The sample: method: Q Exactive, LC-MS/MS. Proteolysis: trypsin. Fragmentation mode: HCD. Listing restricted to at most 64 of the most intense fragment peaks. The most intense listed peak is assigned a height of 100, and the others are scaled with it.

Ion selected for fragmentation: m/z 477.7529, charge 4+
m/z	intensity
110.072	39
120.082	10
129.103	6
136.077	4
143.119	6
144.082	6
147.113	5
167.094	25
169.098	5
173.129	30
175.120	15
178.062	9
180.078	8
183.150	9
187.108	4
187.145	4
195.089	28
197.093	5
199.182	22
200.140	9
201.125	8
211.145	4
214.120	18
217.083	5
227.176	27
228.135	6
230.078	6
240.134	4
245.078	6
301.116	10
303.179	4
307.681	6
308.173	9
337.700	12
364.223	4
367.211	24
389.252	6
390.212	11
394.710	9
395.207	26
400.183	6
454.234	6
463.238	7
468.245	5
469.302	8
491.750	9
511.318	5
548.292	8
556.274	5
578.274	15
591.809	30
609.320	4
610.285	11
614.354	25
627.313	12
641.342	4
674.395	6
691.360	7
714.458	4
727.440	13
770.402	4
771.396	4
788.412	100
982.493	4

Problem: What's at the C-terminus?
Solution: It is arginine (R).

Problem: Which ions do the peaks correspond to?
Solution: 175.120 y1+ +R; 303.179 y3+ +GA; 390.212 y4+ +S; 578.274 y6+ +GM; 691.360 y7+ +I; 788.412 y8+ +P; 394.710 y8++; 463.238 y9++ +H; 982.493 y10+ +G; 491.750 y10++; 548.292 y11++ +L; 591.809 y12++ +S; 641.342 y13++ +V; 214.120 b2+ +VN; 556.274 b6+; 627.313 b7+ +A; 609.320 b13++; 770.402 y8-H2O+; 454.234 y9-H2O++; 197.093 b2-NH3+; 610.285 b7-NH3+; 167.094 int. GH-CO; 169.098 int. VS-H2O; 173.129 int. SL-CO; 183.150 int. PI-CO; 187.108 int. VS; 195.089 int. GH; 200.140 int. NI-CO; 201.125 int. SL; 211.145 int. PI; 228.135 int. NI; 230.078 int. N(+0.98)GG; 301.116 int. N(+0.98)GGA; 308.173 int. LGH; 395.207 int. SLGH; 400.183 int. NIN(+0.98)G; 110.072 immonium H

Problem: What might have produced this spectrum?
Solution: VNIN(+0.98)GGAVSLGHPIGMSGAR - high